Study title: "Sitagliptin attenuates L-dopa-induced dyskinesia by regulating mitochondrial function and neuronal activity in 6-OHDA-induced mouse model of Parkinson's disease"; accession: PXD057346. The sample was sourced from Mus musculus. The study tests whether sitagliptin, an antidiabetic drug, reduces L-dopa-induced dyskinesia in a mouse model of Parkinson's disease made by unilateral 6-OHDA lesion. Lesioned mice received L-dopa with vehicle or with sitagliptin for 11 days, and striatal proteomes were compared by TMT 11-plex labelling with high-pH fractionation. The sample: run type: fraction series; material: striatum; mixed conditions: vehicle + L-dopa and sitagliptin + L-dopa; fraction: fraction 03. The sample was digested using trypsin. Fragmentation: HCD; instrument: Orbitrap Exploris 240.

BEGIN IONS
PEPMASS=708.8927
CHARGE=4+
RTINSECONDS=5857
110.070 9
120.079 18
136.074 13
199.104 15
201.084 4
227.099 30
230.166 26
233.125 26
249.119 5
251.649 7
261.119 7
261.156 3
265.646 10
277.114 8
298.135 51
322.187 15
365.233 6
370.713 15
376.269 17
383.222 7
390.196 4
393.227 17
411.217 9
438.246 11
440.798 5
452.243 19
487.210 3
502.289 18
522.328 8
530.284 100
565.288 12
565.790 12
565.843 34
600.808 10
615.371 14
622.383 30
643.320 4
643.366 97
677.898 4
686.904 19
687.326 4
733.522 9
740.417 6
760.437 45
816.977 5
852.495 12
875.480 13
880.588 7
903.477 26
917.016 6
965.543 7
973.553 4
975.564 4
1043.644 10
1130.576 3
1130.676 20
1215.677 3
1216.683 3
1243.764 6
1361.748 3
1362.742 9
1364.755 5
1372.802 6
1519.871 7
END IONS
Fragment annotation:
* 376.27 = y1+
* 733.52 = y2+
* 880.59 = y3+
* 440.80 = y3++
* 1043.64 = y4+
* 522.33 = y4++
* 1130.68 = y5+
* 565.84 = y5++
* 1243.76 = y6+
* 622.38 = y6++
* 1372.80 = y7+
* 686.90 = y7++
* 1519.87 = y8+
* 760.44 = y8++
* 816.98 = y9++
* 852.50 = y10++
* 917.02 = y11++
* 965.54 = y12++
* 393.23 = b1+
* 530.28 = b2+
* 265.65 = b2++
* 643.37 = b3+
* 322.19 = b3++
* 740.42 = b4+
* 370.71 = b4++
* 903.48 = b5+
* 452.24 = b5++
* 565.29 = b7++
* 600.81 = b8++
* 677.90 = y7-H2O++
* 365.23 = a1+
* 502.29 = a2+
* 615.37 = a3+
* 875.48 = a5+
* 199.10 = int. PE-CO
* 201.08 = int. EA
* 227.10 = int. PE
* 233.13 = int. PY-CO
* 249.12 = int. FE-CO
* 261.12 = int. PY
* 261.16 = int. IF
* 277.11 = int. FE
* 298.14 = int. PEA
* 390.20 = int. IFE
* 411.22 = int. PEAI
* 487.21 = int. PYPE
* 687.33 = int. PEAIFE
* 110.07 = immonium H
* 120.08 = immonium F
* 136.07 = immonium Y
* 230.17 = intact tag
* 565.79 = b7++ isotope
Best hit: (tmt)-YHLPYPEAIFEISYFK(tmt)K(tmt) (prob. 99%)
Modifications: a TMT 6/10/11-plex tag on the N-terminus, a TMT 6/10/11-plex tag on K16 and a TMT 6/10/11-plex tag on K17; Formula: C131[13C]12H209N24[15N]3O32; Calculated mass: 2831.5871 Da; Mass error: -16.0 ppm; Share of listed intensity explained: 93%; Organism: Mus musculus; Measured neutral mass: 2831.542 Da